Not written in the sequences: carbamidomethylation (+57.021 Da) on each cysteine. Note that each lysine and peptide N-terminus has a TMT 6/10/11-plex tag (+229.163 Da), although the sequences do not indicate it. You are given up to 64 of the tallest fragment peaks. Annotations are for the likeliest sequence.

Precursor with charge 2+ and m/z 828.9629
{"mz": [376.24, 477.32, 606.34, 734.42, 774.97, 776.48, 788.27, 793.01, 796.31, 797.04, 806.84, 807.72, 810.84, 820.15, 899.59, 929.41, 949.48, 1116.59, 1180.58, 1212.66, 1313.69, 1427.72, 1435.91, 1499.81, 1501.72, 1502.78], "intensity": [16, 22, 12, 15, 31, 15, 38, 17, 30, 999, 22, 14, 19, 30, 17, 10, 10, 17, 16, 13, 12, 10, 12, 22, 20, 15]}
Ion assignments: y1 +K (376.24); y2 +T (477.32); b3 +TFQ (606.34); b4 +Q (734.42); b7 +M[+15.9949]WI (1180.58); p-H2O^2 (820.15)
Peptide: TFQQM[+15.9949]WITK
Est. probability: 0.90
Other possibilities: none
Modified residues: oxidation on M5
Formula: C71[13C]8H123N15[15N]2O19S
Calculated mass: 1655.9111 Da
Precursor error: +0.1 ppm
Explained intensity: 8%
Backbone bonds with an ion: 4 of 8
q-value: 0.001
From protein: Actin, alpha skeletal muscle (Acta1, P68134)
Protein's organism: Mus musculus
Specificity: one end was not made by the enzyme
Residues whose order the peaks leave open: T1-Q3, M5-I7

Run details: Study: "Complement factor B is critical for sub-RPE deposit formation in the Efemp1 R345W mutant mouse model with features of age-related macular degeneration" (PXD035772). Origin (species): Mus musculus. Proteins were subjected to digestion with trypsin. Acquired on Orbitrap Fusion Lumos with CID. Fragment m/z values are accurate only to about 0.5.